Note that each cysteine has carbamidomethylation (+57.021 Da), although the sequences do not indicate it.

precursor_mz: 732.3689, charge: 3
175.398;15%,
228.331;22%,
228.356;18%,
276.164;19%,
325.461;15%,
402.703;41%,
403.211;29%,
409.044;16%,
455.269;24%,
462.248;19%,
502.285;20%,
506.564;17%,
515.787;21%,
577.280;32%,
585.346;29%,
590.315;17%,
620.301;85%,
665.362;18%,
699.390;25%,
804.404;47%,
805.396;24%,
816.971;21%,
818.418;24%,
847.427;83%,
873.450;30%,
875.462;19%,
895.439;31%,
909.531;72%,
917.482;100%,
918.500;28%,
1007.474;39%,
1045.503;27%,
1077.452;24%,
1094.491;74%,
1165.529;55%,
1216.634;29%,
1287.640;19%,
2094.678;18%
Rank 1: VQPHQVDILASCNLSQETR - 99%
Formula: C91H151N29O32S; Theoretical neutral mass: 2194.0801 Da; Mass error: +2.2 ppm; Intensity explained: 50%; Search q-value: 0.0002
Identified fragments: y2 at 276.16 | b7²⁺ at 402.70 | b4 at 462.25 | b9²⁺ at 515.79 | b5 at 590.32 | y5 at 620.30 | b7 at 804.40 | y7 at 847.43 | b8 at 917.48 | y8 at 1007.47 | y9-NH3 at 1077.45 | y9 at 1094.49 | y10 at 1165.53

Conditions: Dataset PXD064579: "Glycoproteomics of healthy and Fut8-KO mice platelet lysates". organism=Mus musculus. Conditions of this sample: material: platelet lysate; extract: HILIC glycopeptide enrichment of tryptic peptides. The sample was digested using trypsin. Data were collected with HCD fragmentation on Orbitrap Exploris 480.